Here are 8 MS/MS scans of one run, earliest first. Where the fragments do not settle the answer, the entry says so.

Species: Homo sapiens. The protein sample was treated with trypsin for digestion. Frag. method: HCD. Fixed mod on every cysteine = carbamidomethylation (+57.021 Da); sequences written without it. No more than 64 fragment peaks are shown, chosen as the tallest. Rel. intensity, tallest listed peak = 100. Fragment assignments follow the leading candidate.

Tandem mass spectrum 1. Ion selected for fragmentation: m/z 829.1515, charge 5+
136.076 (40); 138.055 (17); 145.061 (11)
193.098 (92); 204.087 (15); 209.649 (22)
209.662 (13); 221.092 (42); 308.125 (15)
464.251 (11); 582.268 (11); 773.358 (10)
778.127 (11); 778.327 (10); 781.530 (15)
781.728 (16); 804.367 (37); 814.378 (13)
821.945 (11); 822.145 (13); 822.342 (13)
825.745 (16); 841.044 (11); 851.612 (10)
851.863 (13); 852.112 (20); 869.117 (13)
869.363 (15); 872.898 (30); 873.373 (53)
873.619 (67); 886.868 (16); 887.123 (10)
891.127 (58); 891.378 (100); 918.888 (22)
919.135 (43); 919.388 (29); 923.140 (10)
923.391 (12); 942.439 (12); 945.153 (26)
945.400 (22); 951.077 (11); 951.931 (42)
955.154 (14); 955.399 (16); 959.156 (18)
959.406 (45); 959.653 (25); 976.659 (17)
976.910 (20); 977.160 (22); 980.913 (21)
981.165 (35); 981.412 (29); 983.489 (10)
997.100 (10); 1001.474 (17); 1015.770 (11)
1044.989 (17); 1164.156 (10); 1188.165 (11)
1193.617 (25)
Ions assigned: y7+ at 814.378, y8+ at 942.439, y15++ at 804.367, y16++ at 872.898, y16+++ at 582.268, y18++ at 951.931, y19++ at 1001.474, y20++ at 1044.989, y22+++ at 773.358, y27+++ at 951.077, y29+++ at 1015.770, y33+++ at 1164.156, b2+ at 221.092, b3+ at 308.125, a2+ at 193.098, imm Y at 136.076
Assignment: GYSGSQASDNEGHSEDSDTQSVSAHGQAGSHQQSHQESAR as its M+1 isotope (strong)
PTMs: none; From protein: Filaggrin (FLG, P20930); Measured neutral mass: 4140.721 Da (M+1 peak); Order not shown by the fragments: G1-Y2, G4-A7, S8-E11, G12-H13, S14-D18, T19-Q20, S23-A24, G26-Q32, S34-R40

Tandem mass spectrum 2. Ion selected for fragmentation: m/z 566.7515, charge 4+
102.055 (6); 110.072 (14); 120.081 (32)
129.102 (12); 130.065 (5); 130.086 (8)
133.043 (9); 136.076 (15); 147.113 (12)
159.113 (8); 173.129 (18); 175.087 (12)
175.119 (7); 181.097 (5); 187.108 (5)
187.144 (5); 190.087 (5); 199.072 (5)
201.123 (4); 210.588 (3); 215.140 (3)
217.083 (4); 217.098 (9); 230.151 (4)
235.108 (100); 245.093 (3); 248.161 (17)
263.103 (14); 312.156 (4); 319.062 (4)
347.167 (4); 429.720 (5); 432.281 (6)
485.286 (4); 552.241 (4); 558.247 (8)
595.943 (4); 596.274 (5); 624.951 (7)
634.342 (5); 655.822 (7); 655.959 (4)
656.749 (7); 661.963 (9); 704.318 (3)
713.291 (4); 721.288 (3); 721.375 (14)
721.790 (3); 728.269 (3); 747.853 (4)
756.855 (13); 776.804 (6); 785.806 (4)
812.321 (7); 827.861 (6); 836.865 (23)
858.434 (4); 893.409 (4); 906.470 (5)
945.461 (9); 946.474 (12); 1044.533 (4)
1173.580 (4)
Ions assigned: y1+ at 147.113, y2+ at 248.161, y4+ at 432.281, y6+ at 634.342, y7+ at 721.375, y8+ at 858.434, y8++ at 429.720, y9+ at 945.461, y10+ at 1044.533, y11+ at 1173.580, y12++ at 655.822, y14++ at 756.855, y15++ at 836.865, y15+++ at 558.247, y16++ at 893.409, y16+++ at 595.943, y17+++ at 624.951, b2+ at 263.103, y1-H2O+ at 129.102, y1-NH3+ at 130.086, y2-H2O+ at 230.151, y14-H2O++ at 747.853, y15-H2O++ at 827.861, b2-H2O+ at 245.093, a2+ at 235.108, int(VS-CO) at 159.113, int(SL-CO) at 173.129, int(VS) at 187.108, int(IT-CO) at 187.144, int(ES-H2O) at 199.072, int(SL) at 201.123, int(IT) at 215.140, int(ES) at 217.083, imm E at 102.055, imm H at 110.072, imm F at 120.081, imm C(cam) at 133.043, y16+++ M+1 at 596.274
Assignment: DFESLCSDHEVSHSSDAITK (very strong)
PTMs: only the fixed ones; From protein: Uridylate-specific endoribonuclease (ENDOU, P21128); Measured neutral mass: 2262.977 Da; Order not shown by the fragments: D1-F2, S7-D8, S15-D16, A17-I18

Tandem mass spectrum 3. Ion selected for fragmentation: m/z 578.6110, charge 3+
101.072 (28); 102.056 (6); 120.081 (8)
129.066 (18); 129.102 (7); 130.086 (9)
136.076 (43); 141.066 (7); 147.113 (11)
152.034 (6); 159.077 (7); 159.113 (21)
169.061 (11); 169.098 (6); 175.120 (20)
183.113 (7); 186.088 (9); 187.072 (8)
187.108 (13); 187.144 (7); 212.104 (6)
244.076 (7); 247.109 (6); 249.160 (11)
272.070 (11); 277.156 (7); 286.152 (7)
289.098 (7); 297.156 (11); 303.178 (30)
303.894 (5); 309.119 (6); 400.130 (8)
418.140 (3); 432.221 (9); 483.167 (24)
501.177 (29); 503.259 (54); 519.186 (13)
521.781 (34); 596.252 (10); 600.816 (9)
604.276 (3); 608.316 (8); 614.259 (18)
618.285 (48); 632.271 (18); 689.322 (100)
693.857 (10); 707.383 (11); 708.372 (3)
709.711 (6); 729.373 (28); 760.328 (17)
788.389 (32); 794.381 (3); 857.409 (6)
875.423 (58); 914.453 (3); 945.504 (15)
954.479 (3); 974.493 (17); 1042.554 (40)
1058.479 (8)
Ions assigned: y1+ at 175.120, y2+ at 303.178, y3+ at 432.221, y4+ at 503.259, y5+ at 618.285, y6+ at 689.322, y7+ at 788.389, y8+ at 875.423, y9+ at 974.493, y11++ at 608.316, b2+ at 289.098, b3+ at 418.140, b4+ at 519.186, b5+ at 632.271, b6+ at 760.328, y2-NH3+ at 286.152, y8-H2O+ at 857.409, y14-H2O++ at 794.381, b2-NH3+ at 272.070, b3-H2O+ at 400.130, b4-H2O+ at 501.177, b5-H2O+ at 614.259, a1+ at 101.072, a5+ at 604.276, int(AD-CO) at 159.077, int(VS-CO) at 159.113, int(VS-H2O) at 169.098, int(AD) at 187.072, int(VS) at 187.108, imm E at 102.056
Assignment: QCQ(deam)TLQVSVADAEQR (moderate); else Q(deam)CQTLQVSVADAEQR (very weak)
From protein: Keratin, type II cytoskeletal 4 (KRT4, P19013); Measured neutral mass: 1732.811 Da

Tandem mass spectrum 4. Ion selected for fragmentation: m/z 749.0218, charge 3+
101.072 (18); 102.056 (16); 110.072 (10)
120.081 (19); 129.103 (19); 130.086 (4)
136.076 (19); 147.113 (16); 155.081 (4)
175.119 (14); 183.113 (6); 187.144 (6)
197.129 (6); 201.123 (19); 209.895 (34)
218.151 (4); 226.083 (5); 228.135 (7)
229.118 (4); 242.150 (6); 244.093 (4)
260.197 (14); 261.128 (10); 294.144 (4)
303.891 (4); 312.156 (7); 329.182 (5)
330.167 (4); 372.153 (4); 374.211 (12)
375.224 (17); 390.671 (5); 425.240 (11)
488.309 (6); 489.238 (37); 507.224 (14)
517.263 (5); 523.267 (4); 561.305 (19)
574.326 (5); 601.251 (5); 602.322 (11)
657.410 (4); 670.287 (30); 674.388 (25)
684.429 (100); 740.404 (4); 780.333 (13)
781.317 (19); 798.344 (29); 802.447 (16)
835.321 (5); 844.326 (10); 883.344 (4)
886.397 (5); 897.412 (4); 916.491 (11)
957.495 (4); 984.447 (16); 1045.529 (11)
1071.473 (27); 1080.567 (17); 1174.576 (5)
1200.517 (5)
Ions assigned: y1+ at 147.113, y2+ at 218.151, y4+ at 507.224, y5+ at 670.287, y6+ at 798.344, y7+ at 897.412, y8+ at 984.447, y9+ at 1071.473, y10+ at 1200.517, b5+ at 561.305, b6+ at 674.388, b7+ at 802.447, b8+ at 916.491, b9+ at 1045.529, b9++ at 523.267, b10+ at 1174.576, y1-H2O+ at 129.103, y1-NH3+ at 130.086, y2-NH3+ at 201.123, y3-NH3+ at 330.167, y6-NH3+ at 781.317, b6-NH3++ at 329.182, int(NE-H2O) at 226.083, int(VQ) at 228.135, int(LQ) at 242.150, int(NE) at 244.093, int(QNE) at 372.153, imm Q at 101.072, imm E at 102.056, imm F at 120.081, imm Y at 136.076
Assignment: KGDFLLQNEESSVQYCQ(deam)AK (very strong)
PTMs: deamidation on Q17; From protein: Guanylate-binding protein 6 (GBP6, Q6ZN66); Measured neutral mass: 2244.044 Da; Order not shown by the fragments: K1-L5, C16-Q17

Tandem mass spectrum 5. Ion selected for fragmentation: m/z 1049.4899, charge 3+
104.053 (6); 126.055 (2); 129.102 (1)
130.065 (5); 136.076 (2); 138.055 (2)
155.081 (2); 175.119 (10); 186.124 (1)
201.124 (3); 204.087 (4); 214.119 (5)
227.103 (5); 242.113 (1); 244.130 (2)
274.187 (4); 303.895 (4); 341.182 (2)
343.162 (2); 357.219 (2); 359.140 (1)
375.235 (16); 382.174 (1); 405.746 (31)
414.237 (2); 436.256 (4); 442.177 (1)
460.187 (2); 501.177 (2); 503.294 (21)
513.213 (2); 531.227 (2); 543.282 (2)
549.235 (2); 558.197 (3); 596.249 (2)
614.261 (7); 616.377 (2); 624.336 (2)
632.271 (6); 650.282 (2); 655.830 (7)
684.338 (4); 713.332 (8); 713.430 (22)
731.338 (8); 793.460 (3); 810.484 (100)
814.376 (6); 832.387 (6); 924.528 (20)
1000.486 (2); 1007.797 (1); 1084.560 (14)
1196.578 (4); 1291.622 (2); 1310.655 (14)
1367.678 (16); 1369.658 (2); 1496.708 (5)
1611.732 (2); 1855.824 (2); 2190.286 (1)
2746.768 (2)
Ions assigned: y1+ at 175.119, y2+ at 274.187, y3+ at 375.235, y4+ at 503.294, y5+ at 616.377, y6+ at 713.430, y6++ at 357.219, y7+ at 810.484, y7++ at 405.746, y8+ at 924.528, y9+ at 1084.560, y11+ at 1310.655, y11++ at 655.830, y12+ at 1367.678, y12++ at 684.338, y13+ at 1496.708, y14+ at 1611.732, b6+ at 549.235, b7+ at 650.282, b13+ at 1291.622, y7-NH3+ at 793.460, y10-NH3+ at 1196.578, b4-H2O+ at 359.140, b5-H2O+ at 460.187, b6-H2O+ at 531.227, b7-H2O+ at 632.271, b8-H2O+ at 731.338, b9-H2O+ at 832.387, int(GP) at 155.081, int(VN-CO) at 186.124, int(TV) at 201.124, int(VN) at 214.119, int(PE) at 227.103, int(NVE) at 343.162, int(VTVN) at 414.237, int(PPIQ) at 436.256, int(PECN) at 501.177, imm M at 104.053
Assignment: SAMSTATVTVNVEDQDEGPECNPPIQTVR as its M+1 isotope (strong)
PTMs: only the fixed ones; From protein: Desmocollin-2 (DSC2, Q02487); Measured neutral mass: 3145.448 Da (M+1 peak); Order not shown by the fragments: S1-A6, V8-E13, D14-Q15, P19-E20

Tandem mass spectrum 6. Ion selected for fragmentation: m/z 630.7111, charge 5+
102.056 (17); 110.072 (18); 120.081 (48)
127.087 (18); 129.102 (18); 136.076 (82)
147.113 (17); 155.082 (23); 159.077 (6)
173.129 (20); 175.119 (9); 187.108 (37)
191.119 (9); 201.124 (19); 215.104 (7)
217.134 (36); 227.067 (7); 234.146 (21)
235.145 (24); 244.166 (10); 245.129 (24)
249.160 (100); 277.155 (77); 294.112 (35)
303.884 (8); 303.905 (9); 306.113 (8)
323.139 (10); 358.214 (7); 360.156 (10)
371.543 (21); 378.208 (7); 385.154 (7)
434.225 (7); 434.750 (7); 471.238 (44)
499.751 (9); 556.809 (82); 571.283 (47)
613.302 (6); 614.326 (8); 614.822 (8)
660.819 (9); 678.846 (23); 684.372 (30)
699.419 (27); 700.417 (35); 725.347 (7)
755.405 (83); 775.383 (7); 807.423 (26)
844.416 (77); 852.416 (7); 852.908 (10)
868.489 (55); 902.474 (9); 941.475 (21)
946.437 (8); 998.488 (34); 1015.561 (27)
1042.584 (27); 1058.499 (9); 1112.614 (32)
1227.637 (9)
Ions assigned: y1+ at 147.113, y2+ at 234.146, y4+ at 434.225, y5+ at 571.283, y6+ at 684.372, y7+ at 755.405, y7++ at 378.208, y8+ at 868.489, y8++ at 434.750, y9+ at 1015.561, y10+ at 1112.614, y10++ at 556.809, y10+++ at 371.543, y11+ at 1227.637, y11++ at 614.326, y12++ at 678.846, b2+ at 277.155, b12++ at 660.819, y1-H2O+ at 129.102, b3-H2O+ at 358.214, b16-H2O++ at 852.416, b16-NH3++ at 852.908, b20-H2O++ at 1058.499, a2+ at 249.160, int(SA) at 159.077, int(SI-CO) at 173.129, int(VS) at 187.108, int(SI) at 201.124, int(PF-CO) at 217.134, int(PF) at 245.129, int(DPF) at 360.156, imm E at 102.056, imm H at 110.072, imm F at 120.081, imm Y at 136.076, y11++ M+1 at 614.822
Assignment: IYVSDDGKAHFSISNSAEDPFIAIHAESK as its M+1 isotope (moderate); else IYVSDDGKAHFSISN(deam)SAEDPFIAIHAESK (very weak)
Measured neutral mass: 3148.519 Da (M+1 peak)

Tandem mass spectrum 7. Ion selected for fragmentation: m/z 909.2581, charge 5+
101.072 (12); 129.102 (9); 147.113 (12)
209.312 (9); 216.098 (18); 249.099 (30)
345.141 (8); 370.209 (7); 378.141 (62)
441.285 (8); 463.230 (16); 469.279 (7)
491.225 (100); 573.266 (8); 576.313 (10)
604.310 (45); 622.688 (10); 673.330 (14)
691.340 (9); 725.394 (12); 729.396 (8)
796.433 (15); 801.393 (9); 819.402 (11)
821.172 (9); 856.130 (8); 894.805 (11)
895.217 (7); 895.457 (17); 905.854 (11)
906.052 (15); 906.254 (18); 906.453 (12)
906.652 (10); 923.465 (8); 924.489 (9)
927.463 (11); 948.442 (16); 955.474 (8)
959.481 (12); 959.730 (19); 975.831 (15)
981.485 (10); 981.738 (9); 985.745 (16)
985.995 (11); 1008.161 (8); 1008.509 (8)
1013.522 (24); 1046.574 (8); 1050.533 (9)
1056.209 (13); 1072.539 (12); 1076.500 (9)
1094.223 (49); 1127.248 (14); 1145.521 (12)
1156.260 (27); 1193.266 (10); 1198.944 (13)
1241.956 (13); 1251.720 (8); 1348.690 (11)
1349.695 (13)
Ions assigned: y1+ at 147.113, y6+ at 725.394, y7+ at 796.433, y8+ at 924.489, y23+++ at 856.130, y26+++ at 975.831, y27+++ at 1013.522, y28+++ at 1056.209, y29+++ at 1094.223, y30+++ at 1127.248, y31+++ at 1156.260, y32+++ at 1198.944, y33+++ at 1241.956, b2+ at 249.099, b3+ at 378.141, b4+ at 491.225, b5+ at 604.310, b6+ at 691.340, b7+ at 819.402, b8+ at 948.442, b9+ at 1076.500, y1-H2O+ at 129.102, b6-H2O+ at 673.330, b7-H2O+ at 801.393, b10-H2O+ at 1145.521, b10-H2O++ at 573.266, a4+ at 463.230, a5+ at 576.313, prec-NH3^5 at 905.854, int(SQ) at 216.098, int(SQE) at 345.141, imm Q at 101.072, prec-NH3^5 M+1 at 906.052, prec-NH3^5 M+2 at 906.254, prec-NH3^5 M+3 at 906.453
Assignment: (pyro)-QHELLSQEQSVNQLEDDGERMVELRHPAVGPIQAHQEALK (strong)
PTMs: cyclisation to pyroglutamate on the N-terminus; From protein: Envoplakin (EVPL, Q92817); Measured neutral mass: 4541.254 Da; Order not shown by the fragments: Q1-H2, E15-D17, G18-I32, H35-L39

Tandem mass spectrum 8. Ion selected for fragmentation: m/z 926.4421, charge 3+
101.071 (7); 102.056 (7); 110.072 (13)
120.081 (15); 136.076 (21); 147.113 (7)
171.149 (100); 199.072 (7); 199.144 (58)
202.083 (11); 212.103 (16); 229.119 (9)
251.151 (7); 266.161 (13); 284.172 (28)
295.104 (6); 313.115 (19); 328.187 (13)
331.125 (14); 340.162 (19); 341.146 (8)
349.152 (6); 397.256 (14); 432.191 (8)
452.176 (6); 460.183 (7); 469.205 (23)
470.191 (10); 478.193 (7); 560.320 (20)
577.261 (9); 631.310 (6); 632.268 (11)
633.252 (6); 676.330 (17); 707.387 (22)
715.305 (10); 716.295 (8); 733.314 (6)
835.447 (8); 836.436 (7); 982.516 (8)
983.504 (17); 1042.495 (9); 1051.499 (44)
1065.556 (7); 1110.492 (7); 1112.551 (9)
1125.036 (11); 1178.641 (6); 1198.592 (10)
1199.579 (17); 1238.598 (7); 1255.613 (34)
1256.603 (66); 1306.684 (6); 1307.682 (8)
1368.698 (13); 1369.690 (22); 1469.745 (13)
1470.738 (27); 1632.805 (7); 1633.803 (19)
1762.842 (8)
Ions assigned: y1+ at 147.113, y2+ at 284.172, y3+ at 397.256, y4+ at 560.320, y5+ at 707.387, y6+ at 836.436, y7+ at 983.504, y8+ at 1112.551, y9+ at 1199.579, y10+ at 1256.603, y11+ at 1369.690, y12+ at 1470.738, y13+ at 1633.803, y14+ at 1762.842, y17++ at 1051.499, y18++ at 1125.036, b2+ at 199.144, b3+ at 328.187, b6+ at 676.330, y2-H2O+ at 266.161, y10-H2O+ at 1238.598, y17-H2O++ at 1042.495, a2+ at 171.149, int(SN) at 202.083, int(PN) at 212.103, int(VE) at 229.119, int(LH) at 251.151, int(ESN-H2O) at 313.115, int(ESN) at 331.125, int(PNQ) at 340.162, int(SNF) at 349.152, int(PNQE) at 469.205, int(ESNF) at 478.193, int(PNQEY) at 632.268, int(PNQEYT) at 733.314, imm Q at 101.071, imm E at 102.056, imm H at 110.072, imm F at 120.081, imm Y at 136.076
Assignment: VVESNFPNQEYTLGSEFQ(deam)FYLHK (very strong)
PTMs: deamidation on Q18; From protein: Carbonic anhydrase 6 (CA6, P23280); Measured neutral mass: 2776.304 Da; Order not shown by the fragments: S4-N5, P7-Q9